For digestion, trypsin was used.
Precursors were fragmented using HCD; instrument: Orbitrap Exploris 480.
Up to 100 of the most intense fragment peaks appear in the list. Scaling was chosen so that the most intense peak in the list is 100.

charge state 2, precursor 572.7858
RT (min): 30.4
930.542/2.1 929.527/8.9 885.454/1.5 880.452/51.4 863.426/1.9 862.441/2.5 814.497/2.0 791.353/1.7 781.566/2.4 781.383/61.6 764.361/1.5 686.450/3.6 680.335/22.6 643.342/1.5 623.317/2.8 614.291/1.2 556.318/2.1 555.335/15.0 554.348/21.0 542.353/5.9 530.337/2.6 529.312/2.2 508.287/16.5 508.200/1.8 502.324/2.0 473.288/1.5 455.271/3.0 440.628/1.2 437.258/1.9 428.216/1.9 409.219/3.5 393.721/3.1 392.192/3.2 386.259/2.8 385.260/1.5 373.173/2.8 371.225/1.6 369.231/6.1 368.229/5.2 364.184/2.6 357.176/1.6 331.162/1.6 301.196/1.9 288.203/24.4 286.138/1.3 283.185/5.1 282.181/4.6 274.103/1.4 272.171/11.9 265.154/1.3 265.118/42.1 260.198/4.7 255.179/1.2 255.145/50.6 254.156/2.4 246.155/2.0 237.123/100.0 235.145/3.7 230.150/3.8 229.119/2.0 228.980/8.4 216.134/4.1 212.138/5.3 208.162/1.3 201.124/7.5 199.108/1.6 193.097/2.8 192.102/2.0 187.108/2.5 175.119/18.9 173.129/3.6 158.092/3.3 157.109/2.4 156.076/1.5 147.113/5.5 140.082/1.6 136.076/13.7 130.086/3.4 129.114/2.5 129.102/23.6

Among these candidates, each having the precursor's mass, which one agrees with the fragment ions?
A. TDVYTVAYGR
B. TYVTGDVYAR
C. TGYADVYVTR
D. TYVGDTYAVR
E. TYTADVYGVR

It is B, TYVTGDVYAR. How many b and y ions does each candidate match? 1 for A, 10 for B, 2 for C, 6 for D and 3 for E.

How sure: 0.99
Ions assigned: immonium R 129.114; immonium Y 136.076; y1-H2O 157.109; y1-NH3 158.092; internal VT-CO 173.129; y1 175.119; internal VT 201.124; a2 237.123; y2 246.155; b2 265.118; internal TGD 274.103; b3 364.184; internal VTGD 373.173; y3-NH3 392.192; y3 409.219; y4 508.287; y5 623.317; y6 680.335; y7-NH3 764.361; y7 781.383; y8-H2O 862.441; y8-NH3 863.426; y8 880.452